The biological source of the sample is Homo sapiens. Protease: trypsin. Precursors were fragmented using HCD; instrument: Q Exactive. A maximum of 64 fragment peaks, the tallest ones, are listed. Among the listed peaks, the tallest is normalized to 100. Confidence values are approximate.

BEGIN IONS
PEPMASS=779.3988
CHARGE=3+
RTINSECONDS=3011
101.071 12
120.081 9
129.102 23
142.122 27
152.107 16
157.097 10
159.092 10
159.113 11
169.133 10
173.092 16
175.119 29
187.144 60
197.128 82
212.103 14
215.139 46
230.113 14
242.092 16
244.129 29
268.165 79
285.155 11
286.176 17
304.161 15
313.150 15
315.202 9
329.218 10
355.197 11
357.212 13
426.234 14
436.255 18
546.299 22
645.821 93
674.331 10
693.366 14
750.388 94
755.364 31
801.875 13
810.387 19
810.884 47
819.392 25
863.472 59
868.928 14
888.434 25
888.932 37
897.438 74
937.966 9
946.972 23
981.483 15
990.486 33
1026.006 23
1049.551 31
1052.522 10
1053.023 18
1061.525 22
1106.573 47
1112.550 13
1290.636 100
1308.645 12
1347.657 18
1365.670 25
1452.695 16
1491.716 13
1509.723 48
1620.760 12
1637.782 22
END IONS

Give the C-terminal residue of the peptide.
That is arginine (R).

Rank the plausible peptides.
#1 LTAASVGVQGSGW(ox)GWLGFNKER, 90%

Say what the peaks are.
1290.636 [y10-H2O], 750.388 [y6], 645.821 [y10-H2O²⁺], 197.128 [b2-H2O], 268.165 [b3-H2O], 897.438 [y16²⁺], 187.144 [a2], 863.472 [y7], 1509.723 [y13], 1106.573 [y9], 810.884 [y14-NH3²⁺], 215.139 [b2], 888.932 [y16-NH3²⁺], 990.486 [y18²⁺], 755.364 [y13²⁺], 1049.551 [y8], 175.119 [y1], 244.129 [internal TAA], 1365.670 [y11], 819.392 [y14²⁺], 888.434 [y16-H2O²⁺], 129.102 [internal VG-CO], 946.972 [y17²⁺], 1026.006 [y19²⁺], 1061.525 [y20²⁺], 546.299 [y4], 1637.782 [y14], 810.387 [y14-H2O²⁺], 1053.023 [y20-H2O²⁺ 13C], 1347.657 [y11-H2O], 286.176 [b3], 1452.695 [y12], 173.092 [internal TA], 981.483 [y18-H2O²⁺], 304.161 [y2], 693.366 [y5], 426.234 [b5-H2O], 230.113 [internal AAS], 212.103 [internal AAS-H2O], 868.928 [y15²⁺], 1491.716 [y13-H2O], 357.212 [b4], 1620.760 [y14-NH3], 1308.645 [y10], 101.071 [immonium Q], 285.155 [internal GVQ], 674.331 [y11-H2O²⁺], 329.218 [a4], 159.092 [immonium W], 1052.522 [y20-H2O²⁺], 157.097 [internal VG], 120.081 [immonium F], 937.966 [y17-H2O²⁺]

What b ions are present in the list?
b2, b3 and b4.

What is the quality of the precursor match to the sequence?
The theoretical m/z is 779.3976, which gives an error of +1.6 ppm.

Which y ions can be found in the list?
y1, y2, y4, y5, y6, y7, y8, y9, y10, y11, y12, y13, y14, y15, y16, y17, y18, y19 and y20.

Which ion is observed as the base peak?
The peak at m/z 1290.636 is assigned to y10-H2O, which represents the last 10 residues (WGWLGFNKER), charge 1+ after loss of water.